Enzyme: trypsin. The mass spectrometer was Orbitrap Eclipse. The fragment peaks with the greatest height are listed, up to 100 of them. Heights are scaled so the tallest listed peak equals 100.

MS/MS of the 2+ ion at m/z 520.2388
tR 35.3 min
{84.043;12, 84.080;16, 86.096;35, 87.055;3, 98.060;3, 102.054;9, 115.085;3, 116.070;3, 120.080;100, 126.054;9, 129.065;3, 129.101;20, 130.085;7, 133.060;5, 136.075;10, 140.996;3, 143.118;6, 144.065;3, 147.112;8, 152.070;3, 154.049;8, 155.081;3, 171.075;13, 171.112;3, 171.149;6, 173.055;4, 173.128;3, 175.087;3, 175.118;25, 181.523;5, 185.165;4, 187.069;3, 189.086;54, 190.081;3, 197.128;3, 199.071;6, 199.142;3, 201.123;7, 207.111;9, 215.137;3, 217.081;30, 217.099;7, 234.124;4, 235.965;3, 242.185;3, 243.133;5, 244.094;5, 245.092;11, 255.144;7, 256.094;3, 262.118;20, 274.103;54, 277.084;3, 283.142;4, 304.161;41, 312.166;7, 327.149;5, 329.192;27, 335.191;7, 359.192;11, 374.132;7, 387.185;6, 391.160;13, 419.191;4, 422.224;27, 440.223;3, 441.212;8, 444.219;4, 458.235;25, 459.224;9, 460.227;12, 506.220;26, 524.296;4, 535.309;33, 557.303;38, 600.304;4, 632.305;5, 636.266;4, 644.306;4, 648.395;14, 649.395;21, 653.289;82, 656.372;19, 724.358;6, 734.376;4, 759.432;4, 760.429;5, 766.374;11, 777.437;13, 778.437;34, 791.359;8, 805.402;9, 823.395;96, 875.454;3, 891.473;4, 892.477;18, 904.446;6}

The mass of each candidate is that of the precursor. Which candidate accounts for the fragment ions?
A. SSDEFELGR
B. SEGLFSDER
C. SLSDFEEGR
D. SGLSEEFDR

B; SEGLFSDER.

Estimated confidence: 0.99
Peak assignments: imm. E-H2O = 84.04, imm. L/I = 86.10, imm. E = 102.05, imm. F = 120.08, int(GL-CO) = 143.12, int(GL) = 171.11, y_1 = 175.12, int(EG) = 187.07, a_2 = 189.09, b_2-H2O = 199.07, b_2 = 217.08, b_3-H2O = 256.09, b_3 = 274.10, y_2 = 304.16, y_5++ = 327.15, a_4 = 359.19, b_4 = 387.19, y_3 = 419.19, y_4 = 506.22, y_5-NH3 = 636.27, y_5 = 653.29, y_6 = 766.37, y_7 = 823.40
Likely interfering peptide: FNEIISSTK (2+, m/z 519.78): y_1 = 147.11, b_2 = 262.12, y_3 = 335.19, b_3 = 391.16, y_4 = 422.22, y_5 = 535.31, y_6 = 648.40, y_7 = 777.44, y_8 = 891.47